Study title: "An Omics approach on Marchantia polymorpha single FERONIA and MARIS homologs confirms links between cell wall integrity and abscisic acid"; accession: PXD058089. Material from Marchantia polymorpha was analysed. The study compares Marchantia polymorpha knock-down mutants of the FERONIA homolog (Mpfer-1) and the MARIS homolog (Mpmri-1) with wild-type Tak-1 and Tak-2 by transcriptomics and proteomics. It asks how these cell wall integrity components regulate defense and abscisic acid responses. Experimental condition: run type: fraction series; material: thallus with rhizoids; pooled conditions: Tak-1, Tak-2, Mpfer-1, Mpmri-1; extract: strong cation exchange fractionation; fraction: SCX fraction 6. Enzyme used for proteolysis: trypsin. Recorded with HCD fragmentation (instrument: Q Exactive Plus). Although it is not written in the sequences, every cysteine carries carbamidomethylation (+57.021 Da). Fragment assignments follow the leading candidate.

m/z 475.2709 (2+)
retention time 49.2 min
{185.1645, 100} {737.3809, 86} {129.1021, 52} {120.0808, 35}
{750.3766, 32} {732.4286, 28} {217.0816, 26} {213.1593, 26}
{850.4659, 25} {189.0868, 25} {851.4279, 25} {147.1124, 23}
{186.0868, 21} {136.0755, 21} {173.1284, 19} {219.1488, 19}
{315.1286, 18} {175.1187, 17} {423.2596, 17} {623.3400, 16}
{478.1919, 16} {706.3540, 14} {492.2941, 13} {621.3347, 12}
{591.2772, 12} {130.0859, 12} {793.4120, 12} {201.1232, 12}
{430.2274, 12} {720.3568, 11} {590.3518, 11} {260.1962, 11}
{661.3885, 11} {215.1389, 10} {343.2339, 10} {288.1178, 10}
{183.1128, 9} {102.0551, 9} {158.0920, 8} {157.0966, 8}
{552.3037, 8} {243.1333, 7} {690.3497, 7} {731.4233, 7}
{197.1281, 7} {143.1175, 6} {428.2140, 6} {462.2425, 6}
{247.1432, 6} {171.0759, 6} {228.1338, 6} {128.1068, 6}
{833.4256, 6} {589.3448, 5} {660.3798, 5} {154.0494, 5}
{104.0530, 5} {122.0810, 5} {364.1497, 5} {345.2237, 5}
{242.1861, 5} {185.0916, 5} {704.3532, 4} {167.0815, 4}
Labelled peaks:
147.1124 → y1
260.1962 → y2
423.2596 → y3
552.3037 → y4
623.3400 → y5
737.3809 → y6
850.4659 → y7
213.1593 → b2
690.3497 → b6
129.1021 → y1-H2O
130.0859 → y1-NH3
242.1861 → y2-H2O
720.3568 → y6-NH3
185.1645 → a2
315.1286 → internal NAE
364.1497 → internal AEY
428.2140 → internal LNAE
478.1919 → internal NAEY
102.0551 → imm E
136.0755 → imm Y
Best candidate: VLNAEYLK [secure, 99%]
Theoretical neutral mass: 948.5280 Da
Mass error: -0.8 ppm
Bonds covered: 7 of 7
Looks chimeric with: VTEEFGIR (2+), giving y1 175.1187, b2 201.1232, y3 345.2237, y4 492.2941, y5 621.3347, y6 750.3766, y7 851.4279